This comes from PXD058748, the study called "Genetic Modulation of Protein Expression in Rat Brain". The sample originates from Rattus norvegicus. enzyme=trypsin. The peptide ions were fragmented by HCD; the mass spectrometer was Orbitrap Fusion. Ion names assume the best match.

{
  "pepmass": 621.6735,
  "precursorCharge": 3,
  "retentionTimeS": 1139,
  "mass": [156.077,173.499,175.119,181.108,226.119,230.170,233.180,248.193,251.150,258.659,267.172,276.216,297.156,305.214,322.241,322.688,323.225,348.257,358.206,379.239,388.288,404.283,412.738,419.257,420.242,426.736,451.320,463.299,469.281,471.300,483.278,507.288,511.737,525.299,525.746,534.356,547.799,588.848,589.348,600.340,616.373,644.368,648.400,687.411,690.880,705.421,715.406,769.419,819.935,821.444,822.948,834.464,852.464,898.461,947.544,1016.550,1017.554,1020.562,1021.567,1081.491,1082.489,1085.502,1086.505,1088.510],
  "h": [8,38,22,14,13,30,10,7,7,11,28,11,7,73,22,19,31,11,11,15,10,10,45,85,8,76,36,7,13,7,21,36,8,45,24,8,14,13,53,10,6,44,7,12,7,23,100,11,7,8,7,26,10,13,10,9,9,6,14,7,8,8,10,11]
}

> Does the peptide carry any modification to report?
Yes. Present: a TMTpro tag on the N-terminus, oxidation on M10 and a TMTpro tag on K11.

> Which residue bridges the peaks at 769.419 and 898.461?
The gap comes to 129.042. The residue that fits is glutamate (E), residue mass 129.043.

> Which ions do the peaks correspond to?
715.406 b4; 419.257 b1; 426.736 b5^2; 305.214 intact tag; 644.368 b3; 451.320 y1; 834.464 y5-CH4SO; 705.421 y4-CH4SO; 483.278 b6^2; 547.799 b7^2; 898.461 y5; 687.411 a4; 769.419 y4; 852.464 b5; 947.544 b6-H2O; 600.340 parent-CH4SO^3; 534.356 y2-CH4SO; 297.156 int. PQA; 648.400 y3-CH4SO; 616.373 a3

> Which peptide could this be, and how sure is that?
1. (+304.21)-NPQAHIEGNM(+15.99)K(+304.21) (0.99)

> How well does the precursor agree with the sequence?
The theoretical value, m/z 621.6728, yields a relative error of +1.1 ppm.

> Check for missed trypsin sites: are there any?
Zero missed sites.

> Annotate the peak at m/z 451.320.
mz=451.320; ion=y1; description=the last residue (K), charge 1+

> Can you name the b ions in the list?
b1, b3, b4, b5, b6 and b7.